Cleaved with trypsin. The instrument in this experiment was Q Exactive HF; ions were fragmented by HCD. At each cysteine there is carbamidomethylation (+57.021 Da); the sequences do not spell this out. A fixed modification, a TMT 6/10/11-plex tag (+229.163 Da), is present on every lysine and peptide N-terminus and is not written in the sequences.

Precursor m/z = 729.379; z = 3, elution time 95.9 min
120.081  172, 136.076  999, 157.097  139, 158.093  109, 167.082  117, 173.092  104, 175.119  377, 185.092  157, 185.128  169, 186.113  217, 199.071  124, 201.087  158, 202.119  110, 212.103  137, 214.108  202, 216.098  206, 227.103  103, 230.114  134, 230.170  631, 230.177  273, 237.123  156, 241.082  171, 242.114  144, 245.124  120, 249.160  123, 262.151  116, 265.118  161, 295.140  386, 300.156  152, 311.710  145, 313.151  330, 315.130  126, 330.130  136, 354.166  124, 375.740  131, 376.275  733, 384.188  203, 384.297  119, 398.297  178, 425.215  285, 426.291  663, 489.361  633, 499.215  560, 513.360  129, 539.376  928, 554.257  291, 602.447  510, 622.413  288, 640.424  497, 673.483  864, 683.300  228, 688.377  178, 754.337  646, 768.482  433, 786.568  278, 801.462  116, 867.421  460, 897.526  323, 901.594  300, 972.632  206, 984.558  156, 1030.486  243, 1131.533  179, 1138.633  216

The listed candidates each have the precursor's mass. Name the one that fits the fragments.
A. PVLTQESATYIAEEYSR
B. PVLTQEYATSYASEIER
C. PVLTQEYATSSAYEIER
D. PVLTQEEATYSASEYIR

Chosen: A (PVLTQESATYIAEEYSR).

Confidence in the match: very strong
Assigned peaks:
| m/z | ion |
|---|---|
| 136.076 | imm Y |
| 158.093 | y1-NH3 |
| 173.092 | int(AT) |
| 175.119 | y1 |
| 185.128 | int(IA) |
| 201.087 | int(AE) |
| 202.119 | int(TQ-CO) |
| 212.103 | int(TQ-H2O) |
| 230.114 | int(TQ) |
| 230.170 | cleaved tag |
| 237.123 | int(TY-CO) |
| 245.124 | y2-NH3 |
| 262.151 | y2 |
| 265.118 | int(TY) |
| 330.130 | int(AEE) |
| 398.297 | a2 |
| 425.215 | y3 |
| 426.291 | b2 |
| 539.376 | b3 |
| 554.257 | y4 |
| 622.413 | b4-H2O |
| 640.424 | b4 |
| 683.300 | y5 |
| 754.337 | y6 |
| 768.482 | b5 |
| 867.421 | y7 |
| 897.526 | b6 |
| 984.558 | b7 |
| 1030.486 | y8 |
| 1131.533 | y9 |
| 1138.633 | b9-H2O |